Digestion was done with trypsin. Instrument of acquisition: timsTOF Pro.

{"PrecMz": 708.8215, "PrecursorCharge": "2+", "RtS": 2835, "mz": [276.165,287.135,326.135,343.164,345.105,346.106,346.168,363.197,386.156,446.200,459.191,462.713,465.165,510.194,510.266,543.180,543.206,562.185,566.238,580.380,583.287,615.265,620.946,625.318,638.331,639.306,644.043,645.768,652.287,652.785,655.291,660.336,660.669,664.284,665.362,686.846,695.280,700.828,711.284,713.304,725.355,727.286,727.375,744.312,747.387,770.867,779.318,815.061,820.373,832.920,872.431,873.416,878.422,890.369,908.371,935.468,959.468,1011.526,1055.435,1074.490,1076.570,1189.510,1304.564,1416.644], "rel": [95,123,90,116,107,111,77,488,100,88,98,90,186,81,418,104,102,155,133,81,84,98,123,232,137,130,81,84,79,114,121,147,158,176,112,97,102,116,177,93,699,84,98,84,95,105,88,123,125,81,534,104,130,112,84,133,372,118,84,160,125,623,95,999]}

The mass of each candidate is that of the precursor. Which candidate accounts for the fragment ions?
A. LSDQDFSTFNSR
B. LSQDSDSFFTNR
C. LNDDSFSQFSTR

Select C (LNDDSFSQFSTR). Count the b and y ions that match: 1 for A, 1 for B and 12 for C.

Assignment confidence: confident
Matched peaks: 1416.64 parent | 725.36 y6 | 1189.51 y10 | 872.43 y7 | 363.20 y3 | 510.27 y4 | 959.47 y8 | 465.17 internal DDSF | 1074.49 y9 | 638.33 y5 | 343.16 b3 | 652.79 y11++ M+1 | 890.37 b8-NH3 | 345.11 internal NDD | 276.17 y2 | 326.14 b3-NH3 | 779.32 b7 | 652.29 y11++ | 346.17 y3-NH3